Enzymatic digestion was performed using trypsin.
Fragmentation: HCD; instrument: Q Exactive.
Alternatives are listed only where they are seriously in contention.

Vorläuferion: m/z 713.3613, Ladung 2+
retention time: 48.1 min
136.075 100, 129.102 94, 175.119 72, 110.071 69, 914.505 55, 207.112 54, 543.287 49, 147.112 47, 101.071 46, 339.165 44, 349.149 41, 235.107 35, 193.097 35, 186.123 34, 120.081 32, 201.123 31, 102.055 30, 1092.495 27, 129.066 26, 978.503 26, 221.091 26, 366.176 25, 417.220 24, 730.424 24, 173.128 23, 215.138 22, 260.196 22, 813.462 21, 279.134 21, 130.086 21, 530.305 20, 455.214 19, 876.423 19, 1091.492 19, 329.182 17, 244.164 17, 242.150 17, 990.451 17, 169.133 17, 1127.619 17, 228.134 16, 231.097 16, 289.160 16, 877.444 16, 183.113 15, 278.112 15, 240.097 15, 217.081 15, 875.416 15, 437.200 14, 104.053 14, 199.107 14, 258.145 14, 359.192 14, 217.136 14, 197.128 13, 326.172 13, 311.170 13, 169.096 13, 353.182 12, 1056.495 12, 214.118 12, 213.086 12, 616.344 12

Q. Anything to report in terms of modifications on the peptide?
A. Modified: yes (oxidation on M6).

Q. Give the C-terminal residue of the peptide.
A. R (arginine).

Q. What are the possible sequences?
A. AYNVTM[Oxidation]SLIQNR - 99%

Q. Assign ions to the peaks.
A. 175.119 is y1, 289.160 is y2, 417.220 is y3, 530.305 is y4, 730.424 is y6, 877.444 is y7, 978.503 is y8, 235.107 is b2, 349.149 is b3, 914.505 is y8-CH4SO, 1127.619 is y10-CH4SO, 207.112 is a2, 101.071 is Imm-Q, 104.053 is Imm-M, 136.075 is Imm-Y

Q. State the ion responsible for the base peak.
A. Peak m/z 136.075 -> Imm-Y: the immonium ion of tyrosine.